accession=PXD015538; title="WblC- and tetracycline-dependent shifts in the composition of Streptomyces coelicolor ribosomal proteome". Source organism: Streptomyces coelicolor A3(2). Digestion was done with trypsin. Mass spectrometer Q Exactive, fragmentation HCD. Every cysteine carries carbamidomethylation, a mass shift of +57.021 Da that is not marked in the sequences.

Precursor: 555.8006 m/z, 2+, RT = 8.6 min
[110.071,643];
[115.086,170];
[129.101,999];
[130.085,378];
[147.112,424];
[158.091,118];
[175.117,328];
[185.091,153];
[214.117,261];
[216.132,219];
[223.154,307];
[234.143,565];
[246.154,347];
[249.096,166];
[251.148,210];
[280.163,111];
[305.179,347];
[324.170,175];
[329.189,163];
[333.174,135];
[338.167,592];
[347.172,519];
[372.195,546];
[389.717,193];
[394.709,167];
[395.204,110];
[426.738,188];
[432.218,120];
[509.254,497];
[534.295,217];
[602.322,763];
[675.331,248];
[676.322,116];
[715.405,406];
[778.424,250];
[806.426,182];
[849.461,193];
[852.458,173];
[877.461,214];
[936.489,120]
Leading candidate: (+43.01)-ATRHPSIASK
Conf.: 85%
Monoisotopic mass: 1109.5942 Da
Share of listed intensity explained: 60%
Bond coverage: 6 of 9
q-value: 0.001
Source protein: Large ribosomal subunit protein uL23 (rplW, Q9L0D8)
Species: Streptomyces coelicolor
Precursor neutral mass: 1109.587 Da
Order not fixed by the main ion series: A1-R3, P5-S6
Peak assignments: y1+ = 147.112, y2+ = 234.143, y3+ = 305.179, b3+ = 372.195, b4+ = 509.254, b6++ = 347.172, b7+ = 806.426, b8+ = 877.461, y1-H2O+ = 129.101, y1-NH3+ = 130.085, y2-H2O+ = 216.132, b6-H2O+ = 675.331, b6-H2O++ = 338.167, b7-H2O++ = 394.709, b7-NH3++ = 395.204, a7+ = 778.424, a8+ = 849.461, int. PS = 185.091, imm(H) = 110.071